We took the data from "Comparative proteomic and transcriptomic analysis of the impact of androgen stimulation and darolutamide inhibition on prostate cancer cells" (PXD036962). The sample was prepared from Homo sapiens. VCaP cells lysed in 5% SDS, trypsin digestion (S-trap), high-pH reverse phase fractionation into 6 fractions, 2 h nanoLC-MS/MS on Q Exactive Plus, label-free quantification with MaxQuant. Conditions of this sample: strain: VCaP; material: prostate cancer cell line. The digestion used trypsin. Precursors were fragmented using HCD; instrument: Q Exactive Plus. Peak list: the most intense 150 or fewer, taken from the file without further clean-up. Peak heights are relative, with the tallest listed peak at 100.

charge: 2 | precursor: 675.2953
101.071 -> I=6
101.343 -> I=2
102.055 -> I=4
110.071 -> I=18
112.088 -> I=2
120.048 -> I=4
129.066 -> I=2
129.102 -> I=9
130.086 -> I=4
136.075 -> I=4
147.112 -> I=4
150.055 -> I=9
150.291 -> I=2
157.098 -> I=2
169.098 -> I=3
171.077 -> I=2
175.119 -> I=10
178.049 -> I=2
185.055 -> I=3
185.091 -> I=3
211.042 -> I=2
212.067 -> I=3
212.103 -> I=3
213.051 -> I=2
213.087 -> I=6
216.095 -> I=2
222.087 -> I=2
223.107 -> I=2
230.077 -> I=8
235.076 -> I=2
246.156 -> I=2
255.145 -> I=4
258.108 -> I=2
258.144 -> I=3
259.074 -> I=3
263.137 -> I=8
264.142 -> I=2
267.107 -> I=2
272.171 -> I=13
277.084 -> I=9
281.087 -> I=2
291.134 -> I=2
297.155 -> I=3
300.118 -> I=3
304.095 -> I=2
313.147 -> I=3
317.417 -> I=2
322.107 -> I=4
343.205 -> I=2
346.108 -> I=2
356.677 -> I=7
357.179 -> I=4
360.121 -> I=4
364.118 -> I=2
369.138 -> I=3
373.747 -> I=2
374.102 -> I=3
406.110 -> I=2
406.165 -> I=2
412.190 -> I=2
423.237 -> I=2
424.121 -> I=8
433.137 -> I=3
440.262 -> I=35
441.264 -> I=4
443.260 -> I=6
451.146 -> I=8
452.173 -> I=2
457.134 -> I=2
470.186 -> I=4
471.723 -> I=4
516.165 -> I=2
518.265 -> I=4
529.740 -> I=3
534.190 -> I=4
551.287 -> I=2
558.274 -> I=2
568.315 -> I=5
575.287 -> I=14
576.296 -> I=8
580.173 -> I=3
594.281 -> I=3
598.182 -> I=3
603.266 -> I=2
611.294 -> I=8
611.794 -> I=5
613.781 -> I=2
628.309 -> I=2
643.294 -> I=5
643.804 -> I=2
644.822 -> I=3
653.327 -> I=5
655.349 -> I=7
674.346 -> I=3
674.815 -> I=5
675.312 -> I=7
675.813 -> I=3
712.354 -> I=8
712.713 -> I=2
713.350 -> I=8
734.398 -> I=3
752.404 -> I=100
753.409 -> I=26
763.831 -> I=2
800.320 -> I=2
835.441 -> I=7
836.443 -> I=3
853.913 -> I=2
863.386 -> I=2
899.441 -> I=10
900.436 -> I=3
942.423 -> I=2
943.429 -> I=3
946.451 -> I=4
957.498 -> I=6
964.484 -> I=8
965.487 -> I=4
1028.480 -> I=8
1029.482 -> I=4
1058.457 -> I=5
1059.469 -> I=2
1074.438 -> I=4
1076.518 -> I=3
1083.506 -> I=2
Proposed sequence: SSM[Oxidation]EM[Oxidation]PSQPAPR
Probability correct: 99%
Chemical formula: C53H88N16O21S2
Monoisotopic mass: 1348.5751 Da
Precursor mass error: +0.7 ppm
Share of listed intensity explained: 52%
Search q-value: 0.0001
Organism: Homo sapiens
Neutral mass: 1348.576 Da
Order not shown by the fragments: S1-M3
Fragment assignments:
101.07  Q immonium
102.06  E immonium
112.09  R-NH3 immonium
157.10  internal PS-CO
169.10  internal PA
175.12  y1
185.09  internal PS
235.08  internal SM[Oxidation]
255.15  y2-NH3
258.11  b3-CH4SO
259.07  internal M[Oxidation]E-H2O
272.17  y2
277.08  internal M[Oxidation]E
297.16  internal QPA
304.10  b3-H2O
313.15  internal PSQ
322.11  b3
343.21  y3
346.11  internal SM[Oxidation]E-H2O
364.12  internal SM[Oxidation]E
406.11  internal M[Oxidation]EM[Oxidation]-H2O
423.24  y4-NH3
424.12  internal M[Oxidation]EM[Oxidation]
433.14  b4-H2O
440.26  y4
441.26  y4 isotope
451.15  b4
551.29  y5-NH3
568.32  y5
580.17  b5-H2O
598.18  b5
643.29  precursor-CH4SO(2+)
655.35  y6
734.40  y7-H2O
752.40  y7
753.41  y7 isotope
835.44  y8-CH4SO
836.44  y8-CH4SO isotope
899.44  y8
964.48  y9-CH4SO
965.49  y9-CH4SO isotope
1028.48  y9
1029.48  y9 isotope